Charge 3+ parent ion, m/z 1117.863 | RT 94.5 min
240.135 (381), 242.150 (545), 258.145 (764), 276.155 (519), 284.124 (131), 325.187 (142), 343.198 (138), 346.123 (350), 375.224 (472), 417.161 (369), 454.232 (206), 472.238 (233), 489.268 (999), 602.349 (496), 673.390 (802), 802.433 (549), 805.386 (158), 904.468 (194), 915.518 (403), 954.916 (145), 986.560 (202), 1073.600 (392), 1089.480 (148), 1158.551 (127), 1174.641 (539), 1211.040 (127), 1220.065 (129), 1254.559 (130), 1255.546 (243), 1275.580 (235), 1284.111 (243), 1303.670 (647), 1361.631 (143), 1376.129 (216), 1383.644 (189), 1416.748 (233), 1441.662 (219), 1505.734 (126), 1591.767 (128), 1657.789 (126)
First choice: AVATEDAQSYAEKEGLSFIETSALEALNVEK with a calcium ion in place of two protons (+37.947 Da) (unlocalised) 90%
Neutral mass: 3350.567 Da
Fragment annotation: b3 = 242.150, y2-H2O = 258.145, y2 = 276.155, b4-H2O = 325.187, b4 = 343.198, TED internal = 346.123, y3 = 375.224, ATED internal = 417.161, b5-H2O = 454.232, b5 = 472.238, y4 = 489.268, y5 = 602.349, y6 = 673.390, y7 = 802.433, y8 = 915.518, y9 = 986.560, y10 = 1073.600, b20^2 = 1089.480, y21^2 = 1158.551, y11 = 1174.641, b24^2 = 1275.580, y12 = 1303.670, y13 = 1416.748

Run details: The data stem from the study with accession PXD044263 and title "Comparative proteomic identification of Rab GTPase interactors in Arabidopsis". This sample is of Arabidopsis thaliana origin. The sample: strain: Col-0; material: roots; treatment: naphthyl acetic acid; dose: 5 µM; time: 3 days after treatment (17 days growth); medium: 0.3x Murashige and Skoog, 1% sucrose, liquid; extract: anti-GFP co-immunoprecipitation of crosslinked microsomes. enzyme=trypsin. Mass spectrometer: Q Exactive.